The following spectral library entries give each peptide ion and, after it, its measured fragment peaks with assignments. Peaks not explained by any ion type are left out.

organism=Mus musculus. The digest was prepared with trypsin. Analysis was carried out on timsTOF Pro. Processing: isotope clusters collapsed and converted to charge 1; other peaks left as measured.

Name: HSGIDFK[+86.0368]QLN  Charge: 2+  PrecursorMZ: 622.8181
  m_z 246.144 | i 0.024 | ann y2
  m_z 286.140 | i 0.013 | ann int. GID
  m_z 343.197 | i 0.052 | ann int. K[+86.0368]Q
  m_z 395.202 | i 0.043 | ann b4
  m_z 456.278 | i 0.021 | ann int. K[+86.0368]QL
  m_z 491.248 | i 0.036 | ann b8-H2O^2+
  m_z 492.218 | i 0.046 | ann b5-H2O
  m_z 510.231 | i 0.092 | ann b5
  m_z 588.334 | i 0.051 | ann y4
  m_z 629.308 | i 0.036 | ann a6
  m_z 639.295 | i 0.053 | ann b6-H2O
  m_z 657.296 | i 0.291 | ann b6
  m_z 718.375 | i 0.051 | ann y5-NH3
  m_z 735.415 | i 0.029 | ann y5
  m_z 843.433 | i 0.052 | ann a7
  m_z 853.419 | i 0.085 | ann b7-H2O
  m_z 871.430 | i 0.692 | ann b7
  m_z 981.483 | i 0.033 | ann b8-H2O
  m_z 999.492 | i 1.000 | ann b8
  m_z 1084.577 | i 0.028 | ann a9
  m_z 1094.561 | i 0.068 | ann b9-H2O
  m_z 1095.542 | i 0.030 | ann b9-NH3
  m_z 1112.572 | i 0.502 | ann b9
Probability correct: 90%

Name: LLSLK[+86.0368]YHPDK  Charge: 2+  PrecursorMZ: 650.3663
  m_z 359.189 | i 0.027 | ann y3
  m_z 415.254 | i 0.020 | ann int. SLK[+86.0368]
  m_z 496.249 | i 0.028 | ann y4
  m_z 641.359 | i 0.034 | ann p-H2O^2+
  m_z 641.419 | i 0.016 | ann b5
  m_z 659.313 | i 0.039 | ann y5
  m_z 873.454 | i 0.043 | ann y6
  m_z 941.543 | i 0.028 | ann b7
  m_z 986.531 | i 0.011 | ann y7
  m_z 1055.550 | i 0.011 | ann y8-H2O
  m_z 1073.556 | i 0.230 | ann y8
  m_z 1299.724 | i 1.000 | ann p
Probability correct: 90%

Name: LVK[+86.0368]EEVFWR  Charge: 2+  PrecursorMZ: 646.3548
  m_z 361.197 | i 0.023 | ann y2
  m_z 427.293 | i 0.053 | ann b3
  m_z 433.221 | i 0.014 | ann y6^2+
  m_z 508.268 | i 0.022 | ann y3
  m_z 556.333 | i 0.040 | ann b4
  m_z 607.334 | i 0.049 | ann y4
  m_z 685.380 | i 0.022 | ann b5
  m_z 736.382 | i 0.087 | ann y5
  m_z 784.446 | i 0.024 | ann b6
  m_z 865.421 | i 0.207 | ann y6
  m_z 1079.553 | i 0.293 | ann y7
  m_z 1178.623 | i 0.050 | ann y8
  m_z 1291.701 | i 1.000 | ann p
Probability correct: 90%